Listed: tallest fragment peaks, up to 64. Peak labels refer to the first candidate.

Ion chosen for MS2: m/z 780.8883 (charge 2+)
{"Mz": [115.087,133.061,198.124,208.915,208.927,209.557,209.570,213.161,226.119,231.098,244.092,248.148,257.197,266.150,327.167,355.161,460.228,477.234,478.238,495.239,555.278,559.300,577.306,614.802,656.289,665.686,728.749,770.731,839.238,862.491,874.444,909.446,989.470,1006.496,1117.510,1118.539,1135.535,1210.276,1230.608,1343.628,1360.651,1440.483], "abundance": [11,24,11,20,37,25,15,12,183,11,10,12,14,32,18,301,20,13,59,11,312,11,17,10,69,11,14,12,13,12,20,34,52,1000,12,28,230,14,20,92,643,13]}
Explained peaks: 133.061 -> y1 | 198.124 -> PQ-CO internal | 226.119 -> PQ internal | 244.092 -> y2-H2O | 355.161 -> PQE internal | 495.239 -> y9-NH3^2 | 555.278 -> b5 | 577.306 -> PRPPE internal | 656.289 -> y6 | 909.446 -> y8 | 989.470 -> y9-NH3 | 1006.496 -> y9 | 1135.535 -> y10 | 1343.628 -> y12-NH3 | 1360.651 -> y12
First choice: LSPQEPPRPPEAEN
Probability correct: 0.90
Modifications: none
Formula: C67H105N19O24
Monoisotopic mass: 1559.7580 Da
Matched intensity: 86%
Bond coverage: 6 of 13
From protein: Heat shock factor protein 1 (HSF1, Q00613)
Species: Homo sapiens

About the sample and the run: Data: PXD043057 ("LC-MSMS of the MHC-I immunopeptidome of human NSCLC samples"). The sample was taken from Homo sapiens. Sample details: material: lung tumor tissue; clinical group: non-small cell lung carcinoma; extract: MHC class I immunoprecipitation (W6/32), eluted peptides. These are peptides measured without any protease digest. Instrument | orbitrap.